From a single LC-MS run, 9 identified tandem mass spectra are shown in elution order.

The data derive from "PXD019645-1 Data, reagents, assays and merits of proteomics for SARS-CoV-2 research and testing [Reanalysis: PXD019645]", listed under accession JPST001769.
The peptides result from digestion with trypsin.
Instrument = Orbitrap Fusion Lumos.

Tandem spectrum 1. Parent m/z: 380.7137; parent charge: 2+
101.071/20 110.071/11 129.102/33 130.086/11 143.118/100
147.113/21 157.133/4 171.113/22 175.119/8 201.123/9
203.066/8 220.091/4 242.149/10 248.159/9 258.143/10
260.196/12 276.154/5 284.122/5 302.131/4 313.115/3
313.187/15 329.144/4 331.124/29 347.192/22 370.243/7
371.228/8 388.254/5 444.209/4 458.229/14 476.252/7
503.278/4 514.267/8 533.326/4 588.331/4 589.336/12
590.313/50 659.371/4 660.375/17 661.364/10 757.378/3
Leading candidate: AVSDQLK, probability 95%
Formula: C32H57N9O12
Matched intensity: 66%
Annotation: 143.118 = a_2; 590.313 = y_5; 129.102 = y_1-H2O; 331.124 = int SDQ; 171.113 = b_2; 147.113 = y_1; 101.071 = Imm-Q; 260.196 = y_2; 130.086 = y_1-NH3; 242.149 = int QL; 258.143 = b_3; 371.228 = y_3-NH3; 203.066 = int SD; 370.243 = y_3-H2O; 388.254 = y_3; 503.278 = y_4; 444.209 = int SDQL; 313.115 = int SDQ-H2O

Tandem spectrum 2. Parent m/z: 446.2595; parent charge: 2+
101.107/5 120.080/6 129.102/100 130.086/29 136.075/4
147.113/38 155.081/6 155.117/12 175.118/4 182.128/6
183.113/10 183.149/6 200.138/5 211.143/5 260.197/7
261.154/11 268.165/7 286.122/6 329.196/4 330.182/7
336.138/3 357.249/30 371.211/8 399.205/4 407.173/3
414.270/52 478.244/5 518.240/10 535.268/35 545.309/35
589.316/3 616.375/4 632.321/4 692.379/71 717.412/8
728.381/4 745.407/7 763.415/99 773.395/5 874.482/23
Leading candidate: KAFMGPLK, probability 99%
Formula: C42H70N10O9S
Matched intensity: 89%
Annotation: 129.102 = y_1-H2O; 763.415 = y_7; 692.379 = y_6; 414.270 = y_4; 147.113 = y_1; 545.309 = y_5; 535.268 = b_5; 357.249 = y_3; 130.086 = y_1-NH3; 183.113 = b_2-NH3; 518.240 = b_5-NH3; 717.412 = a_7; 745.407 = b_7; 268.165 = int GPL; 260.197 = y_2; 330.182 = b_3-NH3; 155.081 = int GP; 286.122 = int MGP; 183.149 = int PL-CO; 120.080 = Imm-F; 182.128 = b_2-H2O; 200.138 = b_2; 101.107 = a_1; 211.143 = int PL; 478.244 = b_4; 329.196 = b_3-H2O; 399.205 = int MGPL; 632.321 = b_6; 728.381 = b_7-NH3; 336.138 = int FMG; 407.173 = int AFMG

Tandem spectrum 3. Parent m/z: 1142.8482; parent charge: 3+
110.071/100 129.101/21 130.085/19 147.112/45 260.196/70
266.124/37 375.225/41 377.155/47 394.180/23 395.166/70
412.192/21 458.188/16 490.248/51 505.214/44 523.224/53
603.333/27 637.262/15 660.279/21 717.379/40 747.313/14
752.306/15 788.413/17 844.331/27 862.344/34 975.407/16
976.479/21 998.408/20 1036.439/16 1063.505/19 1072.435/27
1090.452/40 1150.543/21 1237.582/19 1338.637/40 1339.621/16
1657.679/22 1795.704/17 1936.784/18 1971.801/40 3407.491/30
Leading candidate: EQHQHSDLDSNQTHSSGTVTSSSSTANIDDLK, probability 99%
Formula: C136H216N44O60
Matched intensity: 87%
Annotation: 110.071 = Imm-H; 260.196 = y_2; 395.166 = b_3; 523.224 = b_4; 490.248 = y_4; 377.155 = b_3-H2O; 147.112 = y_1; 505.214 = b_4-H2O; 375.225 = y_3; 1971.801 = b_18-H2O; 1090.452 = b_9; 1338.637 = y_13; 717.379 = y_6; 266.124 = int QH; 862.344 = b_7; 844.331 = b_7-H2O; 603.333 = y_5; 1072.435 = b_9-H2O; 394.180 = int QHQ; 1657.679 = b_14; 1150.543 = y_11; 129.101 = y_1-H2O; 660.279 = b_5; 976.479 = y_9; 1237.582 = y_12; 130.085 = y_1-NH3; 788.413 = y_7; 458.188 = int NIDD; 1036.439 = b_19-NH3 2+; 637.262 = b_11-H2O 2+; 752.306 = b_13-NH3 2+; 747.313 = b_6

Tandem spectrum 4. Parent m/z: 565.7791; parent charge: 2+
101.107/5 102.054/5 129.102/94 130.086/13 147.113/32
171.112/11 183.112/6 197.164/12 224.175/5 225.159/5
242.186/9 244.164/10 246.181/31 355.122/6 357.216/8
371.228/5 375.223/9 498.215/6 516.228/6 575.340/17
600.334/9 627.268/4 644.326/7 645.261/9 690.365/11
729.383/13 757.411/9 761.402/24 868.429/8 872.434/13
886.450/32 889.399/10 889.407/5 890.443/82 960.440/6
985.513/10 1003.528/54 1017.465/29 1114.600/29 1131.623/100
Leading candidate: IGAC[Carbamidomethyl]ELNEPK, probability 99%
Formula: C47H79N13O17S
Matched intensity: 31%
Annotation: 129.102 = y_1-H2O; 147.113 = y_1; 1017.465 = y_9; 729.383 = y_6; 130.086 = y_1-NH3; 171.112 = b_2; 244.164 = y_2; 600.334 = y_5; 960.440 = y_8; 102.054 = Imm-E; 101.107 = Imm-K; 889.407 = y_7

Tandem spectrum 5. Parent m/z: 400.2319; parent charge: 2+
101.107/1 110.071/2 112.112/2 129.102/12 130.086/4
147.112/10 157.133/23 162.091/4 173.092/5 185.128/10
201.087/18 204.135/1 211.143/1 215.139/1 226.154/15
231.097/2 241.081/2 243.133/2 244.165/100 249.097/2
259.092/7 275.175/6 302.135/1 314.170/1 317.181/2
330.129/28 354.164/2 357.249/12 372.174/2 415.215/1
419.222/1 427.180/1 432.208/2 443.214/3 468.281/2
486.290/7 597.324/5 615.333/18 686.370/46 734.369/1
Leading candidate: IAEELPK, probability 99%
Formula: C36H62N8O12
Matched intensity: 93%
Annotation: 244.165 = y_2; 686.370 = y_6; 330.129 = int AEE; 157.133 = a_2; 201.087 = int AE; 615.333 = y_5; 226.154 = y_2-H2O; 129.102 = y_1-H2O; 357.249 = y_3; 147.112 = y_1; 185.128 = b_2; 259.092 = int EE; 486.290 = y_4; 597.324 = y_5-H2O; 173.092 = int AE-CO; 130.086 = y_1-NH3; 443.214 = b_4; 372.174 = int EEL; 468.281 = y_4-H2O; 241.081 = int EE-H2O; 354.164 = int EEL-H2O; 243.133 = int EL; 231.097 = int EE-CO; 101.107 = Imm-K; 314.170 = b_3; 415.215 = a_4; 211.143 = int LP; 215.139 = int EL-CO

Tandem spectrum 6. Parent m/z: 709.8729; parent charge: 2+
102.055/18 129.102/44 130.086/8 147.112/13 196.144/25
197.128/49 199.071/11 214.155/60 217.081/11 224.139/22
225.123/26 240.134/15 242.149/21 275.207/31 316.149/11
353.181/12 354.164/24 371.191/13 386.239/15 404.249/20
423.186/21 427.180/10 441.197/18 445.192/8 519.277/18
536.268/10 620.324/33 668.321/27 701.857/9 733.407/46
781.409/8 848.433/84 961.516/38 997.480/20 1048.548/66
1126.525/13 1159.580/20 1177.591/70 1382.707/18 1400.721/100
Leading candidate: QLESLDLTDEKK, probability 99%
Formula: C60H103N15O24
Matched intensity: 76%
Annotation: 848.433 = y_7; 1177.591 = y_10; 1048.548 = y_9; 214.155 = a_2; 733.407 = y_6; 129.102 = y_1-H2O; 961.516 = y_8; 620.324 = y_5; 275.207 = y_2; 668.321 = b_6-H2O; 225.123 = b_2-NH3; 354.164 = b_3-NH3; 224.139 = b_2-H2O; 242.149 = b_2; 404.249 = y_3; 1159.580 = y_10-H2O; 997.480 = b_9-H2O; 441.197 = b_4-NH3; 102.055 = Imm-E; 519.277 = y_4; 386.239 = y_3-H2O; 147.112 = y_1; 371.191 = b_3; 1126.525 = b_10-H2O; 353.181 = b_3-H2O; 199.071 = int ES-H2O; 316.149 = int SLD; 217.081 = int ES; 130.086 = y_1-NH3; 445.192 = int ESLD; 781.409 = b_7-H2O

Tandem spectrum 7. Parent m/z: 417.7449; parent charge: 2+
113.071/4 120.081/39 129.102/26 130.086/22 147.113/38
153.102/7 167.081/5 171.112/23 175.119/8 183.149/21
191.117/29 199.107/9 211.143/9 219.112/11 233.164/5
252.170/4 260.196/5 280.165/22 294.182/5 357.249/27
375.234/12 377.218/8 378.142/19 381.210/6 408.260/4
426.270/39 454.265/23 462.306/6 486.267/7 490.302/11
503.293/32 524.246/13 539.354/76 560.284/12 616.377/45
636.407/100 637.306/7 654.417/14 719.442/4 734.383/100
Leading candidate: AFLQSLR, probability 95%
Formula: C38H63N11O10
Matched intensity: 21%
Annotation: 616.377 = y_5; 120.081 = Imm-F; 503.293 = y_4; 191.117 = a_2; 375.234 = y_3; 219.112 = b_2; 175.119 = y_1; 486.267 = y_4-NH3

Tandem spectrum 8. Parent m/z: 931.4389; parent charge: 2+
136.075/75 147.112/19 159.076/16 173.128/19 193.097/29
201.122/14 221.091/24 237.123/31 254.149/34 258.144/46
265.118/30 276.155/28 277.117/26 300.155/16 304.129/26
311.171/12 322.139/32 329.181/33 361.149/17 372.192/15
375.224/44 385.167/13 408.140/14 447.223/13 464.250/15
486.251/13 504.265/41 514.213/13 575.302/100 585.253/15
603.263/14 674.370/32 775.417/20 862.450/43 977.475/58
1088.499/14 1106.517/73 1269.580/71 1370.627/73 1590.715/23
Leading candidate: ASIGYTYEDSTVAEVEK, probability 99%
Formula: C81H124N18O32
Matched intensity: 89%
Annotation: 575.302 = y_5; 136.075 = Imm-Y; 1370.627 = y_12; 1106.517 = y_10; 1269.580 = y_11; 977.475 = y_9; 258.144 = y_2-H2O; 375.224 = y_3; 862.450 = y_8; 504.265 = y_4; 254.149 = b_3-H2O; 329.181 = b_4; 674.370 = y_6; 322.139 = int GYT; 237.123 = int YT-CO; 265.118 = int YT; 193.097 = int GY-CO; 276.155 = y_2; 304.129 = int GYT-H2O; 221.091 = int GY; 1590.715 = y_14; 775.417 = y_7; 173.128 = int SI-CO; 147.112 = y_1; 300.155 = int VAE; 159.076 = b_2; 201.122 = int SI; 1088.499 = y_10-H2O; 408.140 = int YED; 486.251 = y_4-H2O; 311.171 = b_4-H2O

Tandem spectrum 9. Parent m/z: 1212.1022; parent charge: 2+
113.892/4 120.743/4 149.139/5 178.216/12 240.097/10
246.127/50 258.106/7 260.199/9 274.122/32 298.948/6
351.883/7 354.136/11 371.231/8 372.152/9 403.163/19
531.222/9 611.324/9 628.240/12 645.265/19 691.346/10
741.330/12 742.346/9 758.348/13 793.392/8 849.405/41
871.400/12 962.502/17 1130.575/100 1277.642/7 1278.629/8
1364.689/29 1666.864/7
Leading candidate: C[Carbamidomethyl]IEQNITSISFPALGTGNMEIK, probability 99%
Formula: C104H171N27O35S2
Matched intensity: 80%
Annotation: 1130.575 = y_11; 246.127 = a_2; 849.405 = y_8; 274.122 = b_2; 1364.689 = y_13; 645.265 = b_5; 403.163 = b_3; 962.502 = y_9; 758.348 = b_6; 741.330 = b_6-NH3; 628.240 = b_5-NH3; 691.346 = y_6; 240.097 = int EQ-H2O; 260.199 = y_2; 372.152 = int EQN; 531.222 = b_4; 371.231 = y_3-H2O; 258.106 = int EQ; 1277.642 = y_12